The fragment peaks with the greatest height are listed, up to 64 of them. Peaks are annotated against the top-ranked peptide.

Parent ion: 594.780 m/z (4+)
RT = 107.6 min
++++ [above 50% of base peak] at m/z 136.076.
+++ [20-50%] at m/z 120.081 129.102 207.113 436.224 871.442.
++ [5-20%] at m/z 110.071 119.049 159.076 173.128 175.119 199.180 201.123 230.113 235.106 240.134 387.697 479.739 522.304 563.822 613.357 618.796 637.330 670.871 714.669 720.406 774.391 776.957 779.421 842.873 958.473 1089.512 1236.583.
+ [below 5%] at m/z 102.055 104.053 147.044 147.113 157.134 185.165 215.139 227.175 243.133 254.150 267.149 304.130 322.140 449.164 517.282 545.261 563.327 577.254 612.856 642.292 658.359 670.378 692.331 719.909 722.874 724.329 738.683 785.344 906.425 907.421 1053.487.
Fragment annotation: 175.119 -> y1 +R, 522.304 -> y4 +FVT, 637.330 -> y5 +D, 774.391 -> y6 +H, 387.697 -> y6^2+, 871.442 -> y7 +P, 436.224 -> y7^2+, 958.473 -> y8 +S, 479.739 -> y8^2+, 1089.512 -> y9 +M, 545.261 -> y9^2+, 1236.583 -> y10 +F, 618.796 -> y10^2+, 692.331 -> y11^2+ +F, 842.873 -> y14^2+ +N[+0.9840]GE, 714.669 -> y18^3+, 235.106 -> b2 +YA, 322.140 -> b3 +S, 304.130 -> b3-18, 207.113 -> a2, 159.076 -> internal AS, 173.128 -> internal SI-28, 201.123 -> internal SI, 215.139 -> internal IE-28, 243.133 -> internal IE, 449.164 -> internal N[+0.9840]GEF, 102.055 -> imm. E, 104.053 -> imm. M, 110.071 -> imm. H, 120.081 -> imm. F, 136.076 -> imm. Y
Leading candidate: YASIEKN[+0.9840]GEFFMSPHDFVTR (0.95)
Modifications: deamidation on N7 | Formula: C108H154N26O33S | Explained intensity: 68% | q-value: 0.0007 | Neutral mass: 2375.091 Da

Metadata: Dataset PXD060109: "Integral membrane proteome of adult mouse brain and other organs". The origin of the sample is Mus musculus. Sample conditions: genotype: wild type; material: heart; extract: integral membrane fraction (carbonate-extracted); time: adult. The peptides result from digestion with trypsin.